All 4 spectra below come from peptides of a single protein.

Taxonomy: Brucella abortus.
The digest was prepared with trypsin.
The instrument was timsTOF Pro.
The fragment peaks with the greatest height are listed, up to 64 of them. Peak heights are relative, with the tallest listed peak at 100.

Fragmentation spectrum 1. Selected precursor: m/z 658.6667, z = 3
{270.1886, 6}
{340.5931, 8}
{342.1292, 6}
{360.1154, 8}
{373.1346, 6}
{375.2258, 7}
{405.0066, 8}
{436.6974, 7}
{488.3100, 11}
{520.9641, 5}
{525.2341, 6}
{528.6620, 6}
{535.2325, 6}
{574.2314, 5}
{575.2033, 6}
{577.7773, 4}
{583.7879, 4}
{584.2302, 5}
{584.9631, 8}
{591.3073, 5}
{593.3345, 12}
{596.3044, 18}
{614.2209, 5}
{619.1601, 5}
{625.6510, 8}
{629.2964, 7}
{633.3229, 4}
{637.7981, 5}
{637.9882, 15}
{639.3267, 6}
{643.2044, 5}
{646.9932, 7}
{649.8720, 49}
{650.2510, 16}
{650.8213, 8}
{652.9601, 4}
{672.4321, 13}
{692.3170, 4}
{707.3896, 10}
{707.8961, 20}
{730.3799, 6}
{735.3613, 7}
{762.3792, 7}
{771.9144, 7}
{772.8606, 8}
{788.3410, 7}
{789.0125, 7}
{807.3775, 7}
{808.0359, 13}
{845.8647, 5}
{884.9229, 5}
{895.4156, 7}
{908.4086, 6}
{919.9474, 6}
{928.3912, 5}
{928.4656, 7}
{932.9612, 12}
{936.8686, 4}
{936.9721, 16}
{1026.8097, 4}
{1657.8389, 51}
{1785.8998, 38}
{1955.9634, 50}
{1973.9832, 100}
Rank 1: TSQDEDIRNNELALDLK
Assignment confidence: almost certain
Explained peaks:
{270.1886, 6} <?>
{340.5931, 8} <?>
{342.1292, 6} <?>
{360.1154, 8} <?>
{373.1346, 6} <internal QDE>
{375.2258, 7} <y_3>
{405.0066, 8} <?>
{436.6974, 7} <?>
{488.3100, 11} <y_4>
{520.9641, 5} <?>
{525.2341, 6} <?>
{528.6620, 6} <?>
{535.2325, 6} <?>
{574.2314, 5} <?>
{575.2033, 6} <?>
{577.7773, 4} <?>
{583.7879, 4} <?>
{584.2302, 5} <?>
{584.9631, 8} <?>
{591.3073, 5} <?>
{593.3345, 12} <y_10++>
{596.3044, 18} <?>
{614.2209, 5} <?>
{619.1601, 5} <?>
{625.6510, 8} <?>
{629.2964, 7} <?>
{633.3229, 4} <?>
{637.7981, 5} <?>
{637.9882, 15} <?>
{639.3267, 6} <?>
{643.2044, 5} <?>
{646.9932, 7} <?>
{649.8720, 49} <y_11++>
{650.2510, 16} <?>
{650.8213, 8} <?>
{652.9601, 4} <?>
{672.4321, 13} <y_6>
{692.3170, 4} <?>
{707.3896, 10} <y_12++>
{707.8961, 20} <?>
{730.3799, 6} <?>
{735.3613, 7} <?>
{762.3792, 7} <?>
{771.9144, 7} <y_13++>
{772.8606, 8} <?>
{788.3410, 7} <?>
{789.0125, 7} <?>
{807.3775, 7} <?>
{808.0359, 13} <?>
{845.8647, 5} <?>
{884.9229, 5} <?>
{895.4156, 7} <?>
{908.4086, 6} <?>
{919.9474, 6} <?>
{928.3912, 5} <?>
{928.4656, 7} <y_16-NH3++>
{932.9612, 12} <?>
{936.8686, 4} <?>
{936.9721, 16} <y_16++>
{1026.8097, 4} <?>
{1657.8389, 51} <y_14>
{1785.8998, 38} <y_15>
{1955.9634, 50} <?>
{1973.9832, 100} <parent>

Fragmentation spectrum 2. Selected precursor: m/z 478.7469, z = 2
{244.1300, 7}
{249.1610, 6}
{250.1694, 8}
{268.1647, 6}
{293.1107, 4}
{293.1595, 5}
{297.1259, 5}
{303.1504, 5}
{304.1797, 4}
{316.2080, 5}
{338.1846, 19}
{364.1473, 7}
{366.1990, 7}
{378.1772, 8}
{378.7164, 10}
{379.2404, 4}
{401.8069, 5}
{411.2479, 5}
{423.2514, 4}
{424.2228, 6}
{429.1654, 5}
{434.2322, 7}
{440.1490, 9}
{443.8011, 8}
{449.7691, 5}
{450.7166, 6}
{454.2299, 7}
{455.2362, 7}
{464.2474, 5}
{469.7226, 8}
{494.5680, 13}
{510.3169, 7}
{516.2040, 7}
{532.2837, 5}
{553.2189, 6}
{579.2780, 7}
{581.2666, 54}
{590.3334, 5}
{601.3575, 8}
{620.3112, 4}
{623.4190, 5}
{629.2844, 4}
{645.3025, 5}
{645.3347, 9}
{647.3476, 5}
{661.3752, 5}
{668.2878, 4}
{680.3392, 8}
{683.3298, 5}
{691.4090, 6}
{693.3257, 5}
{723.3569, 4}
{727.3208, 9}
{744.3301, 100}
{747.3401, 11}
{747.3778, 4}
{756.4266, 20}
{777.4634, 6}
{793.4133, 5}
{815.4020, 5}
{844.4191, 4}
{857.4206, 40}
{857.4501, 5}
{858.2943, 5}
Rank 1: VLYQDYR
Assignment confidence: highly likely
Explained peaks:
{244.1300, 7} <?>
{249.1610, 6} <?>
{250.1694, 8} <?>
{268.1647, 6} <?>
{293.1107, 4} <?>
{293.1595, 5} <?>
{297.1259, 5} <?>
{303.1504, 5} <?>
{304.1797, 4} <?>
{316.2080, 5} <?>
{338.1846, 19} <y_2>
{364.1473, 7} <?>
{366.1990, 7} <?>
{378.1772, 8} <?>
{378.7164, 10} <?>
{379.2404, 4} <?>
{401.8069, 5} <?>
{411.2479, 5} <?>
{423.2514, 4} <?>
{424.2228, 6} <?>
{429.1654, 5} <?>
{434.2322, 7} <?>
{440.1490, 9} <?>
{443.8011, 8} <?>
{449.7691, 5} <?>
{450.7166, 6} <?>
{454.2299, 7} <?>
{455.2362, 7} <?>
{464.2474, 5} <?>
{469.7226, 8} <?>
{494.5680, 13} <?>
{510.3169, 7} <?>
{516.2040, 7} <?>
{532.2837, 5} <?>
{553.2189, 6} <?>
{579.2780, 7} <?>
{581.2666, 54} <y_4>
{590.3334, 5} <?>
{601.3575, 8} <?>
{620.3112, 4} <?>
{623.4190, 5} <?>
{629.2844, 4} <?>
{645.3025, 5} <?>
{645.3347, 9} <?>
{647.3476, 5} <?>
{661.3752, 5} <?>
{668.2878, 4} <?>
{680.3392, 8} <?>
{683.3298, 5} <?>
{691.4090, 6} <?>
{693.3257, 5} <?>
{723.3569, 4} <?>
{727.3208, 9} <?>
{744.3301, 100} <y_5>
{747.3401, 11} <?>
{747.3778, 4} <?>
{756.4266, 20} <?>
{777.4634, 6} <?>
{793.4133, 5} <?>
{815.4020, 5} <?>
{844.4191, 4} <?>
{857.4206, 40} <y_6>
{857.4501, 5} <?>
{858.2943, 5} <?>

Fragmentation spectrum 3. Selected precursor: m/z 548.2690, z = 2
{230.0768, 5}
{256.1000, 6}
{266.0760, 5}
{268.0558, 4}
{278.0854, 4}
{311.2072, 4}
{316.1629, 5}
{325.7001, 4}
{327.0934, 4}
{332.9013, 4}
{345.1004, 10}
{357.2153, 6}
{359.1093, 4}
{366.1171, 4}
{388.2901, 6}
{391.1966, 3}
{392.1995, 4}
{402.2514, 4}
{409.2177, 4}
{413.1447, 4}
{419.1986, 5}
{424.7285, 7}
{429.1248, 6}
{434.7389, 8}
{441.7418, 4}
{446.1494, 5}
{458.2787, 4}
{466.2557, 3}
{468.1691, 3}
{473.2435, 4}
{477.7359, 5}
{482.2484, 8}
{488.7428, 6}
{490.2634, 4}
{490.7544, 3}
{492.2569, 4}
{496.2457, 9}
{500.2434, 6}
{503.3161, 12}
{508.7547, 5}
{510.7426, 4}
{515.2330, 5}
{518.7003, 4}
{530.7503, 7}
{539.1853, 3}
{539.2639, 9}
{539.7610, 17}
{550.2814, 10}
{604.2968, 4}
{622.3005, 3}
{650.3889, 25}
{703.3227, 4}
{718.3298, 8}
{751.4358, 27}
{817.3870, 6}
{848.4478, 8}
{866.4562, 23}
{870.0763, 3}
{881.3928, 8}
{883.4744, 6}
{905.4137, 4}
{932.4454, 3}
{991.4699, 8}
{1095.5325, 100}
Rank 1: DNDTFDKLK
Assignment confidence: almost certain
Explained peaks:
{230.0768, 5} <b_2>
{256.1000, 6} <?>
{266.0760, 5} <?>
{268.0558, 4} <?>
{278.0854, 4} <?>
{311.2072, 4} <?>
{316.1629, 5} <?>
{325.7001, 4} <y_5++>
{327.0934, 4} <b_3-H2O>
{332.9013, 4} <?>
{345.1004, 10} <b_3>
{357.2153, 6} <?>
{359.1093, 4} <?>
{366.1171, 4} <?>
{388.2901, 6} <y_3>
{391.1966, 3} <internal FDK>
{392.1995, 4} <?>
{402.2514, 4} <?>
{409.2177, 4} <?>
{413.1447, 4} <?>
{419.1986, 5} <?>
{424.7285, 7} <y_7-H2O++>
{429.1248, 6} <b_4-NH3>
{434.7389, 8} <?>
{441.7418, 4} <?>
{446.1494, 5} <b_4>
{458.2787, 4} <?>
{466.2557, 3} <?>
{468.1691, 3} <?>
{473.2435, 4} <?>
{477.7359, 5} <?>
{482.2484, 8} <y_8-NH3++>
{488.7428, 6} <?>
{490.2634, 4} <?>
{490.7544, 3} <y_8++>
{492.2569, 4} <?>
{496.2457, 9} <?>
{500.2434, 6} <?>
{503.3161, 12} <y_4>
{508.7547, 5} <?>
{510.7426, 4} <?>
{515.2330, 5} <?>
{518.7003, 4} <?>
{530.7503, 7} <?>
{539.1853, 3} <?>
{539.2639, 9} <parent-H2O++>
{539.7610, 17} <parent-NH3++>
{550.2814, 10} <?>
{604.2968, 4} <?>
{622.3005, 3} <?>
{650.3889, 25} <y_5>
{703.3227, 4} <?>
{718.3298, 8} <?>
{751.4358, 27} <y_6>
{817.3870, 6} <?>
{848.4478, 8} <y_7-H2O>
{866.4562, 23} <y_7>
{870.0763, 3} <?>
{881.3928, 8} <?>
{883.4744, 6} <?>
{905.4137, 4} <?>
{932.4454, 3} <?>
{991.4699, 8} <?>
{1095.5325, 100} <parent>

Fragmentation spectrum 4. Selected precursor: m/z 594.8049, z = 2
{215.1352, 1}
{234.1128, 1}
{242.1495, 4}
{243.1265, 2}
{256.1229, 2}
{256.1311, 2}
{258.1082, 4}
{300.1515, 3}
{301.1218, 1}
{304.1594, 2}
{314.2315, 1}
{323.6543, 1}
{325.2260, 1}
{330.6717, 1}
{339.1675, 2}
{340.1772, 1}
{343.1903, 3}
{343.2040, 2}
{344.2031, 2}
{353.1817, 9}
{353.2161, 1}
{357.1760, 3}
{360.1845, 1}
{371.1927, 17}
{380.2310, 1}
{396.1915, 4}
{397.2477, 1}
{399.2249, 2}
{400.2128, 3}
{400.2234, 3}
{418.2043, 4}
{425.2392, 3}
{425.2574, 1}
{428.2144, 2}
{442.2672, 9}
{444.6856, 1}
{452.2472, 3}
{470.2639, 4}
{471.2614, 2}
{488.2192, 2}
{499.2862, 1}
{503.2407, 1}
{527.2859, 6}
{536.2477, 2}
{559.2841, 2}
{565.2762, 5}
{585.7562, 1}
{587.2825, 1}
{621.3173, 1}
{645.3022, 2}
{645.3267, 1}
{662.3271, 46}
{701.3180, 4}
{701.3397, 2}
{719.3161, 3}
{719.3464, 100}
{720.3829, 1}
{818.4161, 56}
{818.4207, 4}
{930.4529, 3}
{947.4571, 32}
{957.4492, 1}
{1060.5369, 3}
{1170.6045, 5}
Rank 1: AGLEVGPFNER
Assignment confidence: almost certain
Explained peaks:
{215.1352, 1} <?>
{234.1128, 1} <?>
{242.1495, 4} <b_3>
{243.1265, 2} <?>
{256.1229, 2} <?>
{256.1311, 2} <?>
{258.1082, 4} <?>
{300.1515, 3} <?>
{301.1218, 1} <?>
{304.1594, 2} <y_2>
{314.2315, 1} <?>
{323.6543, 1} <?>
{325.2260, 1} <?>
{330.6717, 1} <?>
{339.1675, 2} <?>
{340.1772, 1} <?>
{343.1903, 3} <?>
{343.2040, 2} <?>
{344.2031, 2} <?>
{353.1817, 9} <b_4-H2O>
{353.2161, 1} <?>
{357.1760, 3} <?>
{360.1845, 1} <?>
{371.1927, 17} <b_4>
{380.2310, 1} <?>
{396.1915, 4} <?>
{397.2477, 1} <?>
{399.2249, 2} <internal GLEV>
{400.2128, 3} <?>
{400.2234, 3} <?>
{418.2043, 4} <y_3>
{425.2392, 3} <?>
{425.2574, 1} <?>
{428.2144, 2} <?>
{442.2672, 9} <a_5>
{444.6856, 1} <?>
{452.2472, 3} <b_5-H2O>
{470.2639, 4} <b_5>
{471.2614, 2} <?>
{488.2192, 2} <?>
{499.2862, 1} <a_6>
{503.2407, 1} <?>
{527.2859, 6} <b_6>
{536.2477, 2} <?>
{559.2841, 2} <y_10++>
{565.2762, 5} <y_4>
{585.7562, 1} <?>
{587.2825, 1} <?>
{621.3173, 1} <?>
{645.3022, 2} <y_5-NH3>
{645.3267, 1} <?>
{662.3271, 46} <y_5>
{701.3180, 4} <?>
{701.3397, 2} <y_6-H2O>
{719.3161, 3} <?>
{719.3464, 100} <y_6>
{720.3829, 1} <?>
{818.4161, 56} <y_7>
{818.4207, 4} <?>
{930.4529, 3} <?>
{947.4571, 32} <y_8>
{957.4492, 1} <?>
{1060.5369, 3} <y_9>
{1170.6045, 5} <?>

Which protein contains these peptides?
Outer membrane protein beta-barrel domain-containing protein (BruAb1_1464, Q57C42).

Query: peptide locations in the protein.
TSQDEDIRNNELALDLK (100-116), AGLEVGPFNER (160-170), VLYQDYR (236-242), DNDTFDKLK (243-251).

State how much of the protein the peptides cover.
Of 267 residues, they cover 44 (16%).